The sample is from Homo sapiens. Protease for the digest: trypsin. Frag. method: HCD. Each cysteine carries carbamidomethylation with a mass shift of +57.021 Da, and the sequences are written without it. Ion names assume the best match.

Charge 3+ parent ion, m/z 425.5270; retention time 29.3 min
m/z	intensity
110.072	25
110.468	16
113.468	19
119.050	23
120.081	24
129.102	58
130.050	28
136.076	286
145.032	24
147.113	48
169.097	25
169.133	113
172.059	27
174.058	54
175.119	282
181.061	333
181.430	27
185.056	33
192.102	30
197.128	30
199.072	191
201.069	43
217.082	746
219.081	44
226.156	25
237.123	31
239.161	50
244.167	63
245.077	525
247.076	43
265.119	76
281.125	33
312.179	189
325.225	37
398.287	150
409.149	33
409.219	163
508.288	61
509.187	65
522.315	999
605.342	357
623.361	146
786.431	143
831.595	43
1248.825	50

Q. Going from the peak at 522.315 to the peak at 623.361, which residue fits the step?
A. Between the peaks lies a gap of 101.046, matching threonine (T), for which the residue mass is 101.048.

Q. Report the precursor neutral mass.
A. Using (m/z − 1.00728) × 3, the mass is 1273.559 Da.

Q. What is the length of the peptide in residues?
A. 10 residues in total.

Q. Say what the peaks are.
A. 175.119 (y1 +R) | 312.179 (y2 +H) | 522.315 (y4 +PL) | 623.361 (y5 +T) | 786.431 (y6 +Y) | 245.077 (b2 +DE) | 217.082 (a2) | 237.123 (int. YT-CO) | 265.119 (int. YT) | 509.187 (int. DEYT) | 110.072 (immonium H) | 136.076 (immonium Y)

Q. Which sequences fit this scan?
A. DEDEYTPLHR (0.99)

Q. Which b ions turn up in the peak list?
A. b2.